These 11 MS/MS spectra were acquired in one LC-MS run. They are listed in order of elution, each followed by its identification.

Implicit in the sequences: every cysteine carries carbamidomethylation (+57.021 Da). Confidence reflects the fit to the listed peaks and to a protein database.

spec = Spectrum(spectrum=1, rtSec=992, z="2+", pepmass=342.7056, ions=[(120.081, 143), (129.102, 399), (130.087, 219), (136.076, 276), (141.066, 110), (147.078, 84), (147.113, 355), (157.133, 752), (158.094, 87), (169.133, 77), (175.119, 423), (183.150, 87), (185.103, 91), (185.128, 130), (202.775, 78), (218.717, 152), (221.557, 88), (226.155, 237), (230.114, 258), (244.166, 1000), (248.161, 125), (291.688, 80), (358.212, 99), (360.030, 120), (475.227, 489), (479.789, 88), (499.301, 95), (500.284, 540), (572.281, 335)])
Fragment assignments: y1 147.11; y2 244.17; y3 358.21; y5 500.28; b2 185.13; y1-H2O 129.10; y1-NH3 130.09; y2-H2O 226.16; a2 157.13
ID: ALAANPK (prob. 98%)
Matched intensity: 53% | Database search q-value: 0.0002 | Neutral mass: 683.397 Da

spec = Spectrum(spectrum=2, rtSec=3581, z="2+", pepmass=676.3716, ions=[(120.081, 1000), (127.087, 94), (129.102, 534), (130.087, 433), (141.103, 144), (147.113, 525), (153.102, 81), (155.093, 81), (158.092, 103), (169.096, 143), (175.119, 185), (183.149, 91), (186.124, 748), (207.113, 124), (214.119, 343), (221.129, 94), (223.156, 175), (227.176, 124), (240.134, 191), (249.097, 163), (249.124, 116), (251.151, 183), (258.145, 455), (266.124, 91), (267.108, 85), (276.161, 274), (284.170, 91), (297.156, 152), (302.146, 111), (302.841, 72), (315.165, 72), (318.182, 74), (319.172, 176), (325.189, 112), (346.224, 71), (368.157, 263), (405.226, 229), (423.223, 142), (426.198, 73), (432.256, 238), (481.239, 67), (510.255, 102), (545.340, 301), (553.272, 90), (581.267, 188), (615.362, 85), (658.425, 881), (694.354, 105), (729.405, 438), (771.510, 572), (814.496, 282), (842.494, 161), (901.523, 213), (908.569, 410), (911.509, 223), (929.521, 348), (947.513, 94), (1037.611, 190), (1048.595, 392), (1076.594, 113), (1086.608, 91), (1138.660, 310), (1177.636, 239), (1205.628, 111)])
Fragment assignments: y1 147.11; y3 423.22; y4 510.26; y8 947.51; b2 249.12; b3 405.23; b5 615.36; b6 729.41; b7 842.49; b8 929.52; b9 1076.59; b10 1205.63; y1-H2O 129.10; y1-NH3 130.09; y2-H2O 258.15; y9-NH3 1086.61; b8-H2O 911.51; a2 221.13; a7 814.50; a8 901.52; a9 1048.60; a10 1177.64; PIN internal 325.19; immonium F 120.08
ID: FTRPINLSFEK (prob. 99%)
Matched intensity: 45% | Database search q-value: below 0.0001 | Neutral mass: 1350.729 Da
Apparently also in the isolation window: NVTEHILIISGR [z=2] - y1 175.12; b2 214.12; b3 315.17; y3 319.17; y4 432.26; y5 545.34; b5 581.27; y6 658.43; b6 694.35; y7 771.51; y8 908.57; y9 1037.61; y10 1138.66

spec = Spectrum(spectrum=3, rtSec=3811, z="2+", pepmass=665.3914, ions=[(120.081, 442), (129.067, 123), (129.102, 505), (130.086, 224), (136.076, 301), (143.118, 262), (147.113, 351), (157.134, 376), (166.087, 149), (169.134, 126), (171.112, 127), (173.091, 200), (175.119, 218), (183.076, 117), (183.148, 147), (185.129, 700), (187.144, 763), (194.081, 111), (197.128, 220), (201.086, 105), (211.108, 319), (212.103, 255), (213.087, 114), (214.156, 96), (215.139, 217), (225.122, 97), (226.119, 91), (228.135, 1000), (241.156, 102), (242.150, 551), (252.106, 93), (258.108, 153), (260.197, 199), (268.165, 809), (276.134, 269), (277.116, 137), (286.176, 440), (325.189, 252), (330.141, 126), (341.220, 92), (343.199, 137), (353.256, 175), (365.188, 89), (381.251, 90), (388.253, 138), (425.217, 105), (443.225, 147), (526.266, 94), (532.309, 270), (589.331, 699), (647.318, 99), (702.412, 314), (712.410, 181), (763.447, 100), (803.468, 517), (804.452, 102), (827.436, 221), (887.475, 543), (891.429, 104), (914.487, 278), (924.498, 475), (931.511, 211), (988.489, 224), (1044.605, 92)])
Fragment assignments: y1 147.11; y2 260.20; y4 388.25; y6 532.31; y7 589.33; y8 702.41; y9 803.47; y10 931.51; y11 1044.61; b2 185.13; b3 286.18; y1-H2O 129.10; y1-NH3 130.09; y8-NH3^2 343.20; y10-NH3 914.49; b3-H2O 268.17; b4-H2O 381.25; a2 157.13; LGG internal 228.14; GAL internal 242.15
ID: IATIQTLGGSGALK (prob. 99%)
Matched intensity: 48% | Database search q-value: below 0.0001 | Neutral mass: 1328.768 Da

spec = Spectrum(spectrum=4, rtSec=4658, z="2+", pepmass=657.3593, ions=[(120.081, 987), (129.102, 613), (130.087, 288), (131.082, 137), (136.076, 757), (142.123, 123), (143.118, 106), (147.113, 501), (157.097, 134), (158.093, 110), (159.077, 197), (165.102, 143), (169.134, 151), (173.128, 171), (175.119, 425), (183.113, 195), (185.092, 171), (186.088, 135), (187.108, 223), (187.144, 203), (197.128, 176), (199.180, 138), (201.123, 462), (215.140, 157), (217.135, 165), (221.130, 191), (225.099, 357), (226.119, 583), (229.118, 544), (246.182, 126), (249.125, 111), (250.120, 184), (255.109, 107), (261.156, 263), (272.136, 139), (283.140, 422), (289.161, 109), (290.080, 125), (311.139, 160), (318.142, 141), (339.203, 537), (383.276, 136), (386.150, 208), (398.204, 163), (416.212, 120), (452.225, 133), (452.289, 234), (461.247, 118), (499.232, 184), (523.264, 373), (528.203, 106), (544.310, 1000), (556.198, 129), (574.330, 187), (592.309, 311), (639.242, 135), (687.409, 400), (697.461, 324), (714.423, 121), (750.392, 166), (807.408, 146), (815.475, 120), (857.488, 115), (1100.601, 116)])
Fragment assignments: y1 147.11; y2 246.18; y6 697.46; y7 857.49; b2 229.12; y1-H2O 129.10; y1-NH3 130.09; y10-NH3^2 592.31; a2 201.12
ID: IDVECPQIIVK (prob. 99%)
Matched intensity: 21% | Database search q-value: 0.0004 | Neutral mass: 1312.704 Da

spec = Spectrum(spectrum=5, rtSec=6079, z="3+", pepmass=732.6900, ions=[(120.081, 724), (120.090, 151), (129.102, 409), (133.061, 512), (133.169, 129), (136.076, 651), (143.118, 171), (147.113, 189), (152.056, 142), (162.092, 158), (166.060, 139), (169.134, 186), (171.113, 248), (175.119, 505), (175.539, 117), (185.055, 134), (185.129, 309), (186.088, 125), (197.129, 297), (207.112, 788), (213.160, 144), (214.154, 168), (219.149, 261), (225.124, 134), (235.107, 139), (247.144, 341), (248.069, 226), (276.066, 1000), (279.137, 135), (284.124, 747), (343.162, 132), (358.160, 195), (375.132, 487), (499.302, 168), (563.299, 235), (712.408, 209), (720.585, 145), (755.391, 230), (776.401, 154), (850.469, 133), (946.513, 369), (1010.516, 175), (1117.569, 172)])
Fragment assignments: y1 175.12; y5 563.30; y7 776.40; y9 1010.52; b2 276.07; b3 375.13; y5-CH4SO 499.30; y7-CH4SO 712.41; a2 248.07; LED internal 358.16
ID: DCVLALEDVGNPHNVGAIM[+15.9949]R (prob. 90%)
Matched intensity: 28% | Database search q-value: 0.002 | Neutral mass: 2195.048 Da

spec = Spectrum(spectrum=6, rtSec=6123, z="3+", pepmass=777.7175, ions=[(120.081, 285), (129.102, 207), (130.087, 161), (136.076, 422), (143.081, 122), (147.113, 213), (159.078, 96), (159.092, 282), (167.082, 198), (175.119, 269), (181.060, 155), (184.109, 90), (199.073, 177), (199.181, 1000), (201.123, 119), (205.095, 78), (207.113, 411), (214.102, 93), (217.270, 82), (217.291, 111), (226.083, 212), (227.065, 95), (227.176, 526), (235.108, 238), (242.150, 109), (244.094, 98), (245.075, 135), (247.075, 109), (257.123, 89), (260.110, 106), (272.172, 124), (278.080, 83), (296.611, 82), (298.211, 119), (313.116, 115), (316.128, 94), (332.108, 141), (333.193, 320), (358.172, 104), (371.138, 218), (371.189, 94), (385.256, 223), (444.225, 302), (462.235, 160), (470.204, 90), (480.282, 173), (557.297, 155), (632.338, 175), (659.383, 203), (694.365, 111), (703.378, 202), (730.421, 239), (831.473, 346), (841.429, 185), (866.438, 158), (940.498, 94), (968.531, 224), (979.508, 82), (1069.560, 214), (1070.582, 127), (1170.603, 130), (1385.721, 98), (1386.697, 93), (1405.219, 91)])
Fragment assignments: y1 175.12; y6 659.38; y7 730.42; y8 831.47; y9 968.53; y10 1069.56; y11 1170.60; y13 1385.72; b2 227.18; b3 298.21; a2 199.18; immonium W 159.09
ID: LLASMDEWNTTTHTASGLVQR (prob. 99%)
Matched intensity: 31% | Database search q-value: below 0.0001 | Neutral mass: 2330.131 Da

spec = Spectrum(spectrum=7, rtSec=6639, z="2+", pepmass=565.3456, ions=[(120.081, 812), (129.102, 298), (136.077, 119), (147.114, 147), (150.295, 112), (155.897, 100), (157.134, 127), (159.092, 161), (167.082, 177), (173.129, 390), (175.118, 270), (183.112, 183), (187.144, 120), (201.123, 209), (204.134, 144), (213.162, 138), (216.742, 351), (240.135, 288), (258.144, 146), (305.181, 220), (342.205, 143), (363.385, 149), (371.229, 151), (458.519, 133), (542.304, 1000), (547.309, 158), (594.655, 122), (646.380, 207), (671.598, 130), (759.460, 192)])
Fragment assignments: y1 147.11; y2 204.13; y3 305.18; y5 547.31; y6 646.38; y7 759.46; b2 201.12; b3 258.14; b4 371.23; y1-H2O 129.10; b2-H2O 183.11; b3-H2O 240.14; a2 173.13; LVE internal 342.21
ID: LSGILVELTGK (prob. 99%)
Matched intensity: 42% | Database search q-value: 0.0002 | Neutral mass: 1128.677 Da

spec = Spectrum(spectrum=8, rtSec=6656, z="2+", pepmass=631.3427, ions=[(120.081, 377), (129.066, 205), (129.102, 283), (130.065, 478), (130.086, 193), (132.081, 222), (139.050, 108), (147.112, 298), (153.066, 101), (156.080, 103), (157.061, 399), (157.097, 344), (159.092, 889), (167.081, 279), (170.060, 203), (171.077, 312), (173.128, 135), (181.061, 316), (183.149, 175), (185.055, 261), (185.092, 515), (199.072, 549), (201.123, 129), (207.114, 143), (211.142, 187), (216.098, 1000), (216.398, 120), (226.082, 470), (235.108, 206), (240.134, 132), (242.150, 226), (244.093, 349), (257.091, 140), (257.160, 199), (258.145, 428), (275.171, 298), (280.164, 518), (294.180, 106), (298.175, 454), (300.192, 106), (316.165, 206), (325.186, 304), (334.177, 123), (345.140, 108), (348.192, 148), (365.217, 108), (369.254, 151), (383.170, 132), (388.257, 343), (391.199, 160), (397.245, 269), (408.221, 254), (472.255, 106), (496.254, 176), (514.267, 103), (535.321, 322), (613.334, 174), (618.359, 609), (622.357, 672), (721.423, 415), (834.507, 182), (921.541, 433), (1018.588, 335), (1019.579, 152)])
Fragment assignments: y1 147.11; y2 275.17; y3 388.26; y4 535.32; y5 622.36; y6 721.42; y7 834.51; y8 921.54; y9 1018.59; b2 244.09; y1-H2O 129.10; y1-NH3 130.09; y2-H2O 257.16; y2-NH3 258.15; b2-H2O 226.08; a2 216.10; PSL-H2O internal 280.16; PSL internal 298.18; SLV internal 300.19; VSF-H2O internal 316.17; VSF internal 334.18; SFL internal 348.19; PSLV internal 397.25; immonium F 120.08
ID: NEPSLVSFLQK (prob. 99%)
Matched intensity: 47% | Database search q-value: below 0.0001 | Neutral mass: 1260.671 Da

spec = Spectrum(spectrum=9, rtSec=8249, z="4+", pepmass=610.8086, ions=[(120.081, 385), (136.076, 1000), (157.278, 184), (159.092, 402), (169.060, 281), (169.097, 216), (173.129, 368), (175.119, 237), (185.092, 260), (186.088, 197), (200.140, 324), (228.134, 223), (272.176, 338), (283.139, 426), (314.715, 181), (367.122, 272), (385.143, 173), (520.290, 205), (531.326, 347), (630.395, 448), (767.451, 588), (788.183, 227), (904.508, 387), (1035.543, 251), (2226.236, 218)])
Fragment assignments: y1 175.12; y5 531.33; y6 630.40; y7 767.45; y8 904.51; y9 1035.54; b2-H2O 169.06; b4-H2O 385.14; PA internal 169.10; SP internal 185.09; AN internal 186.09; NI-CO internal 200.14; NI internal 228.13; PAN internal 283.14; immonium Y 136.08
ID: EGESLYSPANIMLMHHVTAALR (prob. 90%)
Matched intensity: 66% | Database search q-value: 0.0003 | Neutral mass: 2439.205 Da

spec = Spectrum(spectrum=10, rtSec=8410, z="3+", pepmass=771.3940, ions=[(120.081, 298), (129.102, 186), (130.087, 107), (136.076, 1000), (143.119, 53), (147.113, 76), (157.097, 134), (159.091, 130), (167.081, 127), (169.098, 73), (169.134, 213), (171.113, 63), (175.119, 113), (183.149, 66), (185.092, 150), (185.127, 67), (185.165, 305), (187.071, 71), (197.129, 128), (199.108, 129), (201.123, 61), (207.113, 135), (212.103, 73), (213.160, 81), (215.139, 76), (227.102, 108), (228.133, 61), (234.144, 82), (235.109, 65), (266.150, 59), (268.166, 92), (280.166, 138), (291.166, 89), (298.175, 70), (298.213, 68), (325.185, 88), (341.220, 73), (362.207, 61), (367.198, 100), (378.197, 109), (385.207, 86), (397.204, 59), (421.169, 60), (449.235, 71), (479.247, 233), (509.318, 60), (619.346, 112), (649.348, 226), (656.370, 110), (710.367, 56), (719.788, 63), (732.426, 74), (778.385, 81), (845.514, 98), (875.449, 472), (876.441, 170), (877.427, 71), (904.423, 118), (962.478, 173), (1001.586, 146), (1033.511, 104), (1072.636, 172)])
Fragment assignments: y1 147.11; y2 234.14; y3 291.17; y4 378.20; y5 479.25; y7 649.35; y7^2 325.19; y8 778.39; y9 875.45; y10 962.48; y11 1033.51; b2 213.16; y1-H2O 129.10; y1-NH3 130.09; a2 185.17; GL-CO internal 143.12; PS-CO internal 157.10; PS-H2O internal 167.08; GL internal 171.11; PS internal 185.09; GE internal 187.07; LT-H2O internal 197.13; PE-CO internal 199.11; SL internal 201.12; AY-CO internal 207.11; LT internal 215.14; PE internal 227.10; AY internal 235.11; LPS-H2O internal 280.17; LPS internal 298.18; PSLS internal 385.21; PEGL internal 397.20; YGEA internal 421.17; immonium Y 136.08
ID: VLPSLSVYGEAYASPEGLTSGSK (prob. 99%)
Matched intensity: 64% | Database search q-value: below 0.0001 | Neutral mass: 2311.160 Da

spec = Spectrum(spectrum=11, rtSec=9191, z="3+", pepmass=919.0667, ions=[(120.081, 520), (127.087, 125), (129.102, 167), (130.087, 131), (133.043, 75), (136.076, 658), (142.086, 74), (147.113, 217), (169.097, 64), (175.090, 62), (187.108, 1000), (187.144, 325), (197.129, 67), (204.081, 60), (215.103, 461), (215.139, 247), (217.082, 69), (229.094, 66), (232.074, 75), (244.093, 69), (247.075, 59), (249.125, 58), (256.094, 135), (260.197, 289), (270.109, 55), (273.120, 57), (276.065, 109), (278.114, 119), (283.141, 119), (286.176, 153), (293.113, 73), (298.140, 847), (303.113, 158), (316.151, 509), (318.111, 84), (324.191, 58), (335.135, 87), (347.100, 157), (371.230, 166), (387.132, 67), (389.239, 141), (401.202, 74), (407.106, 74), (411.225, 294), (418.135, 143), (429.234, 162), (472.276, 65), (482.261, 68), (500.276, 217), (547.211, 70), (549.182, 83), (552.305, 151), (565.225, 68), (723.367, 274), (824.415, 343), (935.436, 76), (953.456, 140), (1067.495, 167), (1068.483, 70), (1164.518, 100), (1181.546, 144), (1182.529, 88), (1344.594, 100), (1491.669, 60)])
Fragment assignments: y1 147.11; y2 260.20; y3 389.24; y4 552.31; y6 723.37; y7 824.42; y8 953.46; y9 1067.50; y10 1181.55; y11 1344.59; y12 1491.67; b2 215.10; b3 316.15; b4 429.23; b5 500.28; y1-H2O 129.10; y1-NH3 130.09; y3-H2O 371.23; y8-H2O 935.44; y10-NH3 1164.52; b3-H2O 298.14; b4-H2O 411.23; b5-H2O 482.26; a2 187.11; a5 472.28; TL-CO internal 187.14; TL-H2O internal 197.13; CA-CO internal 204.08; TL internal 215.14; SE internal 217.08; NN internal 229.09; CA internal 232.07; NE internal 244.09; MD internal 247.08; TGN internal 273.12; DC internal 276.07; YN internal 278.11; TLA internal 286.18; YE internal 293.11; CAA internal 303.11; AMD internal 318.11; GNY internal 335.14; DCA internal 347.10; MDC internal 407.11; immonium F 120.08; immonium C(cam) 133.04; immonium Y 136.08
ID: DVTLAMDCAASEFYNNETGNYELK (prob. 99%)
Matched intensity: 87% | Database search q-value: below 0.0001 | Neutral mass: 2754.178 Da

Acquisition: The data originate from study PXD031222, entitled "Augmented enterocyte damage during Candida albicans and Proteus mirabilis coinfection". The study's record names Candida albicans and Proteus mirabilis HI4320. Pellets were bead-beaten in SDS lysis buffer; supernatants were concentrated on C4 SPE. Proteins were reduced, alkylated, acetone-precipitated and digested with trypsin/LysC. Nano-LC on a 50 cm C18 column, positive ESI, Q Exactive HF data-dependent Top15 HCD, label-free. The protease used was trypsin. Spectrometer: Q Exactive HF.